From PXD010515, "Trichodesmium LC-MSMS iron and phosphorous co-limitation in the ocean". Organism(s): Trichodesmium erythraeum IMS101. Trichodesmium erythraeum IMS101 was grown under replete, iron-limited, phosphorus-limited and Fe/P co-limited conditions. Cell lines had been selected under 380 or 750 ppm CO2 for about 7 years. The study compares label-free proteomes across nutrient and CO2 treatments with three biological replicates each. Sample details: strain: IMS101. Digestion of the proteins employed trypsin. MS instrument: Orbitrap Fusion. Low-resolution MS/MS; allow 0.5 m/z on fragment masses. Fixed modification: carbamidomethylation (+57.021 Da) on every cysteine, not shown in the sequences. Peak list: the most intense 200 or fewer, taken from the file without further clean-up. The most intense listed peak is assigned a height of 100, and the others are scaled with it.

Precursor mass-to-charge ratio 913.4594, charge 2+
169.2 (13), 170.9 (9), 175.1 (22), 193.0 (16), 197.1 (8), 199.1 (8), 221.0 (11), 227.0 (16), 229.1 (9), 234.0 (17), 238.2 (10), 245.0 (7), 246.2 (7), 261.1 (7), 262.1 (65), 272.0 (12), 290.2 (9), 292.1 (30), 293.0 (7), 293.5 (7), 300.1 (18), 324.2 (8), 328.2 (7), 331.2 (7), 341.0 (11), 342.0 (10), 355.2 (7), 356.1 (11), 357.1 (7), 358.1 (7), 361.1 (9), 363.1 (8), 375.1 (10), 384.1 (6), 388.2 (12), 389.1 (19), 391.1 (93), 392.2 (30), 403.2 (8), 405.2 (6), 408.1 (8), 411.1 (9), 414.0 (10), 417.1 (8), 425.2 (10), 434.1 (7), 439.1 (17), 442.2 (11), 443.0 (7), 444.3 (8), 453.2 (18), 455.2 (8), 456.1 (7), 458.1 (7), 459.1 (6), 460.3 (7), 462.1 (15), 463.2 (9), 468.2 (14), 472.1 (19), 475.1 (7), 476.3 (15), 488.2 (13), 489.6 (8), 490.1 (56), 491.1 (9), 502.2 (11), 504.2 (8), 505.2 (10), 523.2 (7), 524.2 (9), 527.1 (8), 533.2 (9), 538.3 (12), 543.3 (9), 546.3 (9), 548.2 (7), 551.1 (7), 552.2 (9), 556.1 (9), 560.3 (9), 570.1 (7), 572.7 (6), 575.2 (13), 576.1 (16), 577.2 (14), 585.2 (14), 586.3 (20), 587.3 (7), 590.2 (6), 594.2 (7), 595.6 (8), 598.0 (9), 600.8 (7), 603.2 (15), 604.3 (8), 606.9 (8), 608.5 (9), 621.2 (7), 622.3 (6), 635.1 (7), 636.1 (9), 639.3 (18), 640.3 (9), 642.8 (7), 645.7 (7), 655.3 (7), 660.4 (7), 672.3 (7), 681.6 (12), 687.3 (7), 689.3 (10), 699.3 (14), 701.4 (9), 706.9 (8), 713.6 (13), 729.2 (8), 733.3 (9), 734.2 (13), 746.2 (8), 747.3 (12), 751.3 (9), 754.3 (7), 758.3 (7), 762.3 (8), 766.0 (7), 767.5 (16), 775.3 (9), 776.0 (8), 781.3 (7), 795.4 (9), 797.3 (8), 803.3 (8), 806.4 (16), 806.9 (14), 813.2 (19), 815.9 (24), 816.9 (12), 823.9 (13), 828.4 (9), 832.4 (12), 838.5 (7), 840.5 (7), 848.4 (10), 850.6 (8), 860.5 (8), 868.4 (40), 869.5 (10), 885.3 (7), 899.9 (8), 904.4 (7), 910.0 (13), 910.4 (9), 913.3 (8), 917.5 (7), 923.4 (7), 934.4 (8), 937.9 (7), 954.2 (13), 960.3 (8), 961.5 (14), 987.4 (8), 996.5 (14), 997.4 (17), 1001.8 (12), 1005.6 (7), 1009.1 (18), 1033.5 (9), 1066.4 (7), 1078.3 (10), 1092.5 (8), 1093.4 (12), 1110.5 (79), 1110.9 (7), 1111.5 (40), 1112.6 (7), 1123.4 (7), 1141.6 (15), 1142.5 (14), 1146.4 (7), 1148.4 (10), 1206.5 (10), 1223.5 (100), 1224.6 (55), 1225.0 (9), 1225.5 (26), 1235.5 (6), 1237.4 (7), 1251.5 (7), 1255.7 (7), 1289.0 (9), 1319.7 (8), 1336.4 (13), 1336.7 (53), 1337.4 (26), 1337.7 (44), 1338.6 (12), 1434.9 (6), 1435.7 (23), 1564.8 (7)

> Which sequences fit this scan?
TCEVILNQTQYTLSR (secure, 99%)

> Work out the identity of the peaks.
175.1: y1+, 234.0: a2+, 262.1: y2+, 363.1: a3+, 375.1: y3+, 391.1: b3+, 392.2: b3+ M+1, 458.1: y4-H2O+, 472.1: b4-H2O+, 476.3: y4+, 490.1: b4+, 491.1: b4+ M+1, 575.2: a5+, 585.2: b5-H2O+, 603.2: b5+, 621.2: y5-H2O+, 639.3: y5+, 640.3: y5+ M+1, 767.5: y6+, 868.4: y7+, 869.5: y7+ M+1, 904.4: p-H2O++, 996.5: y8+, 1092.5: y9-H2O+, 1110.5: y9+, 1206.5: y10-NH3+, 1223.5: y10+, 1224.6: y10+ M+1, 1336.7: y11+, 1435.7: y12+

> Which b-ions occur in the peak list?
b3, b4 and b5.

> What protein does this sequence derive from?
D-isomer specific 2-hydroxyacid dehydrogenase, NAD-binding (Tery_0368, Q119I7), residues 24 to 38.

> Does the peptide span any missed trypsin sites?
No missed sites.